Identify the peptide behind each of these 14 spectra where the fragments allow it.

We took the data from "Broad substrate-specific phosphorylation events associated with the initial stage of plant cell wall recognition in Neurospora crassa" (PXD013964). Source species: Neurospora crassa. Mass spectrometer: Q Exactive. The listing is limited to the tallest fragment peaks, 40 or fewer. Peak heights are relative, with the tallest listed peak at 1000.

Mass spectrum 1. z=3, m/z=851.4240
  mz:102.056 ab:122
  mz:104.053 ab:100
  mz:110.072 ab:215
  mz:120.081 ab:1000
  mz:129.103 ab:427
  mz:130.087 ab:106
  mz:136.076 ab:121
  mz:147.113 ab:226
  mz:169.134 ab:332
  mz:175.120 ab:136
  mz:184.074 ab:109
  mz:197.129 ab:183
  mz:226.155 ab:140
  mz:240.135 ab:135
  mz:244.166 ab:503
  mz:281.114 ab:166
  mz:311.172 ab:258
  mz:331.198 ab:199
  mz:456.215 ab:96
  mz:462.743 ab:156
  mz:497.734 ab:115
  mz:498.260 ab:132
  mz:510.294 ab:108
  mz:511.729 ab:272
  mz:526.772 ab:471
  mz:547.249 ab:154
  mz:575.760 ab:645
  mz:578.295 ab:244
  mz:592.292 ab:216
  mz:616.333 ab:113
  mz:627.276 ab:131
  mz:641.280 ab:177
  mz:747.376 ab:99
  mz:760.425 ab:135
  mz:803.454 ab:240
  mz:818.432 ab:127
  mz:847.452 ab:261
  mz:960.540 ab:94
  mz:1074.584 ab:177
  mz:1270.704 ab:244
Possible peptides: unidentified

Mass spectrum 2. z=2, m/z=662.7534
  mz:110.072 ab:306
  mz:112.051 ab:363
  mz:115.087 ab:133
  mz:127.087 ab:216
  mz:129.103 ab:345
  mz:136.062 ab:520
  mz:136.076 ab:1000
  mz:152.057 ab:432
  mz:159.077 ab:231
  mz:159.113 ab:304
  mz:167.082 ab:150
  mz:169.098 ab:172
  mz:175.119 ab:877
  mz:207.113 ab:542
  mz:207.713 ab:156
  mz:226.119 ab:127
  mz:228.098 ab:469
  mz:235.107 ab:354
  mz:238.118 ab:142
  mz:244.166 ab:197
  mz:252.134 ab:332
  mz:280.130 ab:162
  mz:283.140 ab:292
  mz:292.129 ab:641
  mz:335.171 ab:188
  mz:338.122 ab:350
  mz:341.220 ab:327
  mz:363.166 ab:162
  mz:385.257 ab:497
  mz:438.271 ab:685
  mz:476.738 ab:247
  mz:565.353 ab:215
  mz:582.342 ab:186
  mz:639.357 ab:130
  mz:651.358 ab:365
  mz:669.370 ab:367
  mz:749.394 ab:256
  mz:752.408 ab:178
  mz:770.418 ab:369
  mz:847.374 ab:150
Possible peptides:
- TGS[+79.9663]MTSS[+79.9663]QPLR, probability 0.75
- TGS[+79.9663]MTS[+79.9663]SQPLR, probability 0.15
- T[+79.9663]GSMTSS[+79.9663]QPLR, probability 0.05
The site of the modification is ambiguous.
Assignments, taking the likeliest candidate: 159.077 [b2], 175.119 [y1], 228.098 [b3-H3PO4], 385.257 [y3], 582.342 [y5-H3PO4], 669.370 [y6-H3PO4], 770.418 [y7-H3PO4]

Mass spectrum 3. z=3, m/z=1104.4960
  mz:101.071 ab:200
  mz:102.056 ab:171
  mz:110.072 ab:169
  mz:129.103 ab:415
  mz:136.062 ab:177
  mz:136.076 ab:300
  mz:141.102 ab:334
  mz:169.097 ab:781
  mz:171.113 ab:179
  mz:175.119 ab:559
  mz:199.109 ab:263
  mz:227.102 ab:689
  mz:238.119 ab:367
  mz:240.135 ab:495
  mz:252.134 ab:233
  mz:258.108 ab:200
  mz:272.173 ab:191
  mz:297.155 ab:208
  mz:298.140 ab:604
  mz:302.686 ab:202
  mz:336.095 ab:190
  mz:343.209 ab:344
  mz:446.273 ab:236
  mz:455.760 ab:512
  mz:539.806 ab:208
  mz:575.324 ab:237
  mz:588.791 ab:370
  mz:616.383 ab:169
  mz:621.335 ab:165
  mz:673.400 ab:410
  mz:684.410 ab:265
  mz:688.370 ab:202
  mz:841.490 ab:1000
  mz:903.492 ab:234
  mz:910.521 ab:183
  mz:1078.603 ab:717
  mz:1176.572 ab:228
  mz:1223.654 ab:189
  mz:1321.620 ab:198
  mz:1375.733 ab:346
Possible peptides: unknown

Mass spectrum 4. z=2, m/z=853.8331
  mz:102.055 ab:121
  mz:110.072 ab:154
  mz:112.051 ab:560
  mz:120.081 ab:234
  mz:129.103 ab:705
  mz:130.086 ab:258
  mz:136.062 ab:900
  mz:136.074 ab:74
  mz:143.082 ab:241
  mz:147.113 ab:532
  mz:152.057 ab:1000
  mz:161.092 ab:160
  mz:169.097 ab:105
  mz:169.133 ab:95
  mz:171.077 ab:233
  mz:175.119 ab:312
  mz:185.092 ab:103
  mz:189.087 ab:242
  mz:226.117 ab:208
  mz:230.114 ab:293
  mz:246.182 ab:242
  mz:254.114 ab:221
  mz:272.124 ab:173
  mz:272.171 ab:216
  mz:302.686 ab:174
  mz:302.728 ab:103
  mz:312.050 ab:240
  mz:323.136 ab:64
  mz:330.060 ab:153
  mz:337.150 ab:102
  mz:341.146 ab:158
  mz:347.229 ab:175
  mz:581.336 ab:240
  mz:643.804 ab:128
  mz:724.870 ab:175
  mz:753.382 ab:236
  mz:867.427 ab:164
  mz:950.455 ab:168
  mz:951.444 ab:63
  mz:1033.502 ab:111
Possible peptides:
- TSTS[+79.9663]TTT[+79.9663]NGDSFTVK, probability 0.10
- TSTST[+79.9663]TT[+79.9663]NGDSFTVK, probability 0.10
- TST[+79.9663]STTT[+79.9663]NGDSFTVK, probability 0.10
- TST[+79.9663]ST[+79.9663]TTNGDSFTVK, probability 0.10
The site of the modification is ambiguous.
Assignments, taking the likeliest candidate: 120.081 [imm F], 129.103 [y1-H2O], 130.086 [y1-NH3], 147.113 [y1], 161.092 [a2], 171.077 [b2-H2O], 189.087 [b2], 246.182 [y2], 272.124 [b3-H2O], 347.229 [y3], 581.336 [y5], 753.382 [y7], 867.427 [y8], 950.455 [y9-H3PO4], 951.444 [y9-H3PO4 isotope]

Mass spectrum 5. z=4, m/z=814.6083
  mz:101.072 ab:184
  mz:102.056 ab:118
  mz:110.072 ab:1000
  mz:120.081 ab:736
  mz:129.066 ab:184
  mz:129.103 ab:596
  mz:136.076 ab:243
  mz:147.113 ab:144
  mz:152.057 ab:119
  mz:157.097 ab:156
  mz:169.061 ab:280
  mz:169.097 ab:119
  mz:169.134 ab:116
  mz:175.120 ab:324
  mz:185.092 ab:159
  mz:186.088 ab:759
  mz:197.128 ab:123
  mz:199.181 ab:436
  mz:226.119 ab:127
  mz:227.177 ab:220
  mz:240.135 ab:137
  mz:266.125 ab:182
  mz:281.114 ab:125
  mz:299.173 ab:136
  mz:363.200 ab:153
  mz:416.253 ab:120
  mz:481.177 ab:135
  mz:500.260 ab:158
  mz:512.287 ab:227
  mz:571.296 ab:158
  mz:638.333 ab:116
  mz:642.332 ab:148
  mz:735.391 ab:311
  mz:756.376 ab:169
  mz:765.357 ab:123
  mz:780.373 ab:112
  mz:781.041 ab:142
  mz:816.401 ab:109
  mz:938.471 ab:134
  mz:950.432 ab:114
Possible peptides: unassigned

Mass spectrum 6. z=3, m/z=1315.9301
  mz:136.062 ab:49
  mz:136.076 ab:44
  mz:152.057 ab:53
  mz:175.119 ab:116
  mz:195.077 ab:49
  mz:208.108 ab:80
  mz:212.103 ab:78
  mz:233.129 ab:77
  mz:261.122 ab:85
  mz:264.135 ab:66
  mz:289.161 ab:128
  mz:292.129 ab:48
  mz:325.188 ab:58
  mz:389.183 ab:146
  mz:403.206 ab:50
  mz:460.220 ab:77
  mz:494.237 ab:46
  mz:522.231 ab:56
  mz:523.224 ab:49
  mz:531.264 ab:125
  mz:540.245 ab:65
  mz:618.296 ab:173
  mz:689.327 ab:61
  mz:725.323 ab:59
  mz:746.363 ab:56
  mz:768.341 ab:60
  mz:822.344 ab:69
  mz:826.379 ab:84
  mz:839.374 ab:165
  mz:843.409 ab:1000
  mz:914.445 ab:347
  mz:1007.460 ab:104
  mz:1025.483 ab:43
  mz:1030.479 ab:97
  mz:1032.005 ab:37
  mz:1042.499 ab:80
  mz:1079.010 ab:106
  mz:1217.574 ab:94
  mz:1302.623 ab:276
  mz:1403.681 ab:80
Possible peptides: none found

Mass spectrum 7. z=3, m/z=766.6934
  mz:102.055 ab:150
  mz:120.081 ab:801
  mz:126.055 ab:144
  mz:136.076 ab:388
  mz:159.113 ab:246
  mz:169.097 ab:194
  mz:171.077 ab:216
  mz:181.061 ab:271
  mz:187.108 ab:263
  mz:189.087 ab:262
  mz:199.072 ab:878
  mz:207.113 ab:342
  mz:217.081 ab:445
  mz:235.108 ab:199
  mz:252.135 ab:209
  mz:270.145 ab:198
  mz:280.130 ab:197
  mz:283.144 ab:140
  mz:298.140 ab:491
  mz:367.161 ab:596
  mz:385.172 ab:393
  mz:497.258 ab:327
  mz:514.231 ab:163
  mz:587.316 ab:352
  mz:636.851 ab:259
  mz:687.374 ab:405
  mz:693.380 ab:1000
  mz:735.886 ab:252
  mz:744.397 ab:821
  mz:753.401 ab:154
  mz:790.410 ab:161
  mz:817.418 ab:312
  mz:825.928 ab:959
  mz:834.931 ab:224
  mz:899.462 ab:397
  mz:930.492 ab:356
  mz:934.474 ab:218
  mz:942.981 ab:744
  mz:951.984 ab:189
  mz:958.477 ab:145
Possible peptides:
- ESVSFYNTVSRPAS[+79.9663]PVGGHRA, probability 0.98
Elemental formula: C96H149N30O34P
Assignments: 102.055 [a1], 120.081 [imm F], 136.076 [imm Y], 159.113 [SV-CO internal], 169.097 [PA internal], 187.108 [SV internal], 189.087 [a2], 199.072 [b2-H2O], 207.113 [SF-CO internal], 217.081 [b2], 235.108 [SF internal], 298.140 [b3-H2O], 385.172 [b4-H2O], 497.258 [y5], 587.316 [y12-H3PO4++], 636.851 [y13-H3PO4++], 687.374 [y14-H3PO4++], 693.380 [y7], 744.397 [y15-H3PO4++], 825.928 [y16-H3PO4++], 899.462 [y17-H3PO4++], 930.492 [y10-H3PO4], 942.981 [y18-H3PO4++]

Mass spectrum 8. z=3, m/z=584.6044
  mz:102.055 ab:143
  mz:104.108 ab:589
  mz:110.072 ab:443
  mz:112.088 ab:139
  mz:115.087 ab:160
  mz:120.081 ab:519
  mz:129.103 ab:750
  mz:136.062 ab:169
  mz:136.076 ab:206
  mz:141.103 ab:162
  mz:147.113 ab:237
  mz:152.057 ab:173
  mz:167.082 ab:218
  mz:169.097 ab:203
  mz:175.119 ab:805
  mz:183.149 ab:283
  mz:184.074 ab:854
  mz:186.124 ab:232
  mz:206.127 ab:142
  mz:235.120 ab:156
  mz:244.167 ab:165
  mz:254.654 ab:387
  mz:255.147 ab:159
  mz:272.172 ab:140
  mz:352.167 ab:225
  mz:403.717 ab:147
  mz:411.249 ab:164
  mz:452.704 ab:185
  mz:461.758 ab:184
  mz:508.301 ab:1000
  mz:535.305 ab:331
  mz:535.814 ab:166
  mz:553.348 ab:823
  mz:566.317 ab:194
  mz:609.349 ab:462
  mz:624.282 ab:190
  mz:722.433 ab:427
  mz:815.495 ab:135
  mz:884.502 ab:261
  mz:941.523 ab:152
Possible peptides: unidentified

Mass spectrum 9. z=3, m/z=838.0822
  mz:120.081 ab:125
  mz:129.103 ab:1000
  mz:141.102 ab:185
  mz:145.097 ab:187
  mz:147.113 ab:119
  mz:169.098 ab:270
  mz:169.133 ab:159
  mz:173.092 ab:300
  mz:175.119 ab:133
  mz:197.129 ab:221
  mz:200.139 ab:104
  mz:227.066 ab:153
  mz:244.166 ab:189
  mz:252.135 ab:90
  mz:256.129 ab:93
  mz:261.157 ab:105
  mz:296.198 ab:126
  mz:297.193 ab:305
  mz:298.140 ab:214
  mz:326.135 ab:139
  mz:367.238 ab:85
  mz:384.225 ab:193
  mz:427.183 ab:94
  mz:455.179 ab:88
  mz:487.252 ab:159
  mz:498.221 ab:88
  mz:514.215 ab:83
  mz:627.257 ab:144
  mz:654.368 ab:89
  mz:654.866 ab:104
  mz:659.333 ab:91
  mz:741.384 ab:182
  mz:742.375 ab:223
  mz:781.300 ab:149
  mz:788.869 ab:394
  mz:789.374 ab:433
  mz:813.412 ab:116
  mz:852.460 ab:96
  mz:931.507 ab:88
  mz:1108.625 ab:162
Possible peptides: none found

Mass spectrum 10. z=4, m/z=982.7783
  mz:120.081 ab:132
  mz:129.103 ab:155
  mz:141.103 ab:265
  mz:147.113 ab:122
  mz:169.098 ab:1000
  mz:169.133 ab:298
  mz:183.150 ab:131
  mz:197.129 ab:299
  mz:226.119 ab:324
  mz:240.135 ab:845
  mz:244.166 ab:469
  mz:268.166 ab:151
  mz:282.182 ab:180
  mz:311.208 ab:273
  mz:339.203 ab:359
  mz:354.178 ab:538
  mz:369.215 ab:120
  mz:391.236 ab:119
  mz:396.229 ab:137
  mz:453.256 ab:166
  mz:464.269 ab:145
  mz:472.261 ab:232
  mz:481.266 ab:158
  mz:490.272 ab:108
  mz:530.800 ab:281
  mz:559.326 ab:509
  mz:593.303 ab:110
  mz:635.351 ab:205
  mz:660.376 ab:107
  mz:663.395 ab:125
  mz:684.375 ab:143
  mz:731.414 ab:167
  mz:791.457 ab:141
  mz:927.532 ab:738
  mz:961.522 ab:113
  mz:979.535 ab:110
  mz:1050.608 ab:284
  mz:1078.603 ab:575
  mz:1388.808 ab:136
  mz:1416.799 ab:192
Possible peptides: no peptide assigned

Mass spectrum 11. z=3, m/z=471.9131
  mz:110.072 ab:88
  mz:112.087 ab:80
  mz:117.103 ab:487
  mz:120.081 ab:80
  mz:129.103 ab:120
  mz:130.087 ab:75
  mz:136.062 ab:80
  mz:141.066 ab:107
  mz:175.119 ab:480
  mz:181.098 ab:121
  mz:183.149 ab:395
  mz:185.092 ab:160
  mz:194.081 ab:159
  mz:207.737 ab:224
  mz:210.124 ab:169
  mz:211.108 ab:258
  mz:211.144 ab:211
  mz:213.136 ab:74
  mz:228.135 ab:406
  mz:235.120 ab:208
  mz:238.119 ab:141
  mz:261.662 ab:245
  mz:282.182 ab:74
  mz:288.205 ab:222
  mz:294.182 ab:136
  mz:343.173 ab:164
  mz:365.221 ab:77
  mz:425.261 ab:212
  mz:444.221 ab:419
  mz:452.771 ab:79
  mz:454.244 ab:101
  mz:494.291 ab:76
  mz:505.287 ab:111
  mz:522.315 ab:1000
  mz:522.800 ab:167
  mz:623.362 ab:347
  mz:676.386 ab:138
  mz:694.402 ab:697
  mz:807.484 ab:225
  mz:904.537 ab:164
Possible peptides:
- VQTT[+79.9663]PLATPHLR, probability 0.95
Elemental formula: C59H101N18O20P
Assignments: 110.072 [imm H], 112.087 [imm R-NH3], 175.119 [y1], 183.149 [PL-CO internal], 210.124 [b2-H2O], 211.108 [b2-NH3], 211.144 [PL internal], 213.136 [y3++], 228.135 [b2], 235.120 [PH internal], 261.662 [y4++], 282.182 [PLA internal], 288.205 [y2], 425.261 [y3], 452.771 [y8++], 494.291 [y9-H3PO4++], 505.287 [y4-NH3], 522.315 [y4], 623.362 [y5], 676.386 [y6-H2O], 694.402 [y6], 807.484 [y7], 904.537 [y8]

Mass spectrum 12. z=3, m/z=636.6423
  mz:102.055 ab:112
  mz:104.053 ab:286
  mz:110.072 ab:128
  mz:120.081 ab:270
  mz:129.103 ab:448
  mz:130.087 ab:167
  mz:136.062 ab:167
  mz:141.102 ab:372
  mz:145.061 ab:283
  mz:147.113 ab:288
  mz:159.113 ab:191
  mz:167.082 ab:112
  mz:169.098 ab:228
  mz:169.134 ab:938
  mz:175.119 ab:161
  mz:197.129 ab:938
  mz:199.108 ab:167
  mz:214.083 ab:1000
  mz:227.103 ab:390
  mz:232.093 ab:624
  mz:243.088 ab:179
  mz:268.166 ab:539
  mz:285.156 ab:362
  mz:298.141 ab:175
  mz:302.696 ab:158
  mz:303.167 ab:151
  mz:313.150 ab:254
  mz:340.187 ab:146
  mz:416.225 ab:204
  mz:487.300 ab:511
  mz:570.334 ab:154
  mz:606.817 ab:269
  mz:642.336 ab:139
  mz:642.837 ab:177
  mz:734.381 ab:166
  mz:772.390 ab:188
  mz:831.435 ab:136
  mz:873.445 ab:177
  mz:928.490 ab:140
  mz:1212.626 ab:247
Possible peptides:
- SGSVPVAPELTSDT[+79.9663]PSRK, probability 0.90
- SGSVPVAPELTS[+79.9663]DTPSRK, probability 0.05
The site of the modification is ambiguous.
Elemental formula: C77H131N22O32P
Assignments, taking the likeliest candidate: 102.055 [imm E], 129.103 [y1-H2O], 130.087 [y1-NH3], 145.061 [b2], 147.113 [y1], 214.083 [b3-H2O], 232.093 [b3], 268.166 [PVA internal], 298.141 [APE internal], 313.150 [b4-H2O], 340.187 [PEL internal], 487.300 [y4], 570.334 [y5-H3PO4], 606.817 [y11-H3PO4++], 642.336 [y12-H3PO4++], 642.837 [y12-H3PO4++ isotope], 772.390 [y7-H3PO4], 873.445 [y8-H3PO4], 1212.626 [y11-H3PO4]

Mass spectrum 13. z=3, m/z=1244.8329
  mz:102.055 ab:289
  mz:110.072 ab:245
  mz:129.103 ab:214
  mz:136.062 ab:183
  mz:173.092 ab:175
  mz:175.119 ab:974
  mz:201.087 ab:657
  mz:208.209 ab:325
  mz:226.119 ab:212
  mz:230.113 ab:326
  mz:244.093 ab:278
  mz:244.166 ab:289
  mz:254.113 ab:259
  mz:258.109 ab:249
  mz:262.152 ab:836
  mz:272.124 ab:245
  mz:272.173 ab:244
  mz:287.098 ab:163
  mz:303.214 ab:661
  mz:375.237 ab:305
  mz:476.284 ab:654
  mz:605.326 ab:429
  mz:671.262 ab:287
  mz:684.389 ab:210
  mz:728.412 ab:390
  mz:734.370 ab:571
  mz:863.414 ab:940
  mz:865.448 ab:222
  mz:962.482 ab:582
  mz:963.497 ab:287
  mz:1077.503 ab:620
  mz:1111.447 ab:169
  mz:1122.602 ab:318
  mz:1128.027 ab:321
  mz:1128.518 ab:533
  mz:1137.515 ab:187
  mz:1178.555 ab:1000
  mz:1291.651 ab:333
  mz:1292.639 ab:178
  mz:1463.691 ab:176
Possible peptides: not identified

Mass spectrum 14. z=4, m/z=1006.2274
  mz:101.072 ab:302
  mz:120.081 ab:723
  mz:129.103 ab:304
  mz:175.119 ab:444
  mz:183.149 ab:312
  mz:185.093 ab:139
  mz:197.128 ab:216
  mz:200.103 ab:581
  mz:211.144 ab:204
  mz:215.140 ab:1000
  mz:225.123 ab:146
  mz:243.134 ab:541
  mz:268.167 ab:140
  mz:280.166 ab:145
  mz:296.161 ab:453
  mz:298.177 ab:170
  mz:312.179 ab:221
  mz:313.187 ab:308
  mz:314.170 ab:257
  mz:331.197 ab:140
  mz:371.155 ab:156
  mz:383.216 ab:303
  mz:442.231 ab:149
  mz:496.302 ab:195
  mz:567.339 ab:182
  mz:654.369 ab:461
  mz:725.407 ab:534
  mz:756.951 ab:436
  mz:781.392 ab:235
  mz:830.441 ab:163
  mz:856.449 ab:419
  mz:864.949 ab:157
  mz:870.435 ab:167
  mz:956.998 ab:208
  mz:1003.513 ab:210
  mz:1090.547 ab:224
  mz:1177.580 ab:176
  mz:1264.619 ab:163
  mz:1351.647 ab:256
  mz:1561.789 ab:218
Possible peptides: unknown